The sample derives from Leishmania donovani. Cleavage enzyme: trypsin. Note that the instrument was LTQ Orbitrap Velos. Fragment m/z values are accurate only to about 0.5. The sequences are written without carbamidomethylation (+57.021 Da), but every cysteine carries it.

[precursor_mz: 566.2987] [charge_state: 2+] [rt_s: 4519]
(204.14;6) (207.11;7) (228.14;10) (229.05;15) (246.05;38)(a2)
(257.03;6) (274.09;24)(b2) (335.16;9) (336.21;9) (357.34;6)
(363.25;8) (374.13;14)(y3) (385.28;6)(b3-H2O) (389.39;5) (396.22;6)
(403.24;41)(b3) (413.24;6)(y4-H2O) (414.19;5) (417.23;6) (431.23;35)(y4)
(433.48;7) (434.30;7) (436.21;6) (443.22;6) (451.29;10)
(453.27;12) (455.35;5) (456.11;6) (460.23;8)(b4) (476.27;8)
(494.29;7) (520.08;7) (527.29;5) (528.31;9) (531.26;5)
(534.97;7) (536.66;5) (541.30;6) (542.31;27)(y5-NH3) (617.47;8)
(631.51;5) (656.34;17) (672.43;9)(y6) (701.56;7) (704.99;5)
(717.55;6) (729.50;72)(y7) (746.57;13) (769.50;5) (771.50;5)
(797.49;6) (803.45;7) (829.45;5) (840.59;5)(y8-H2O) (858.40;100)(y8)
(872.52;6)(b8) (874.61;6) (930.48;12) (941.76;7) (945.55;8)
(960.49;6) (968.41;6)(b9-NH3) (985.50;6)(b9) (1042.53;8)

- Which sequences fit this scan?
  CLEGLQGNIK
Estimated probability: 0.99
Also possible: none in contention

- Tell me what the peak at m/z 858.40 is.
  At m/z 858.40 the ion is y8, which denotes the last 8 residues (EGLQGNIK), charge 1+.

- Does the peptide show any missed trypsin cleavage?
  There are none.